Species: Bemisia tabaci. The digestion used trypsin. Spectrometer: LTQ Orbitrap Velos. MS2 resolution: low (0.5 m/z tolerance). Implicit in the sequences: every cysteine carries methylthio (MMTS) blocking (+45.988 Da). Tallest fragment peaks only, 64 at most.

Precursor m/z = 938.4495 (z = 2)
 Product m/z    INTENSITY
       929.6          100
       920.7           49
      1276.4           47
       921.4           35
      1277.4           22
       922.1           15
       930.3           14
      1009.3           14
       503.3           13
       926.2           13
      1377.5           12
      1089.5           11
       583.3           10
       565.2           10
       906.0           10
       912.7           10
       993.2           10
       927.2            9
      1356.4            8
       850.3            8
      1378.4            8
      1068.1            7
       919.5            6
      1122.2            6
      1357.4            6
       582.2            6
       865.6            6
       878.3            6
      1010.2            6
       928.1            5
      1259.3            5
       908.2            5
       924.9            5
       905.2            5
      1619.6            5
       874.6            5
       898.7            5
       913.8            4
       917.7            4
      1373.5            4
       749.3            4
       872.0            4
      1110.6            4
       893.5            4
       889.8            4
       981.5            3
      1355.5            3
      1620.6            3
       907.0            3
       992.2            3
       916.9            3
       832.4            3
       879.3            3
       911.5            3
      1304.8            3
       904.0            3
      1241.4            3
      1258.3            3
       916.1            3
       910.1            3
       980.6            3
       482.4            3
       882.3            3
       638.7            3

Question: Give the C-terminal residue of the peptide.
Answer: Residue: lysine (K).

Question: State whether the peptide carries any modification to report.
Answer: Negative.

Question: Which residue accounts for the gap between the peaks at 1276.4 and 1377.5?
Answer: The observed gap, 101.1, agrees with the residue mass of threonine (T), 101.0.

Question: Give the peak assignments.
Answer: 503.3 y4, 582.2 b5-H2O, 583.3 b5-NH3, 638.7 y11 2+, 749.3 y6, 850.3 b8-NH3, 878.3 y7, 879.3 y7 13C, 929.6 prec-H2O 2+, 930.3 prec-NH3 2+, 981.5 b9-NH3, 992.2 y8-NH3, 1009.3 y8, 1010.2 y8 13C, 1241.4 b11-NH3, 1259.3 y11-NH3, 1276.4 y11, 1277.4 y11 13C, 1355.5 b12-H2O, 1356.4 b12-NH3, 1357.4 b12-NH3 13C, 1373.5 b12, 1377.5 y12, 1378.4 y12 13C, 1619.6 y14, 1620.6 y14 13C

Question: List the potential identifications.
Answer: QKLETPGIMEMDNNQK
Assignment confidence: high, 99%

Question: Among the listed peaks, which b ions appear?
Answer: b12.

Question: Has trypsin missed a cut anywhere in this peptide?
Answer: Yes, 1: after K2.